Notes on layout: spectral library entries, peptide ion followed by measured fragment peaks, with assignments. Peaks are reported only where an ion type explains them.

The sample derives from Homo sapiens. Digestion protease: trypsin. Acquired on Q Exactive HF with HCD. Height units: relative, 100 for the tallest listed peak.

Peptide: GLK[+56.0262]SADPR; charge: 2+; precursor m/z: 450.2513
70.066	2	imm(P)
86.097	8	imm(L/I)
143.118	17	a2
159.077	4	internal SA
171.114	5	b2
175.120	8	y1
187.072	2	internal AD
254.160	1	y2-H2O
255.145	3	y2-NH3
272.172	100	y2
325.188	1	internal K[+56.0262]SA-H2O
343.199	2	internal K[+56.0262]SA
355.235	12	b3
442.269	1	b4
458.227	10	internal K[+56.0262]SAD
545.269	10	y5
729.392	5	y6
Reliability: good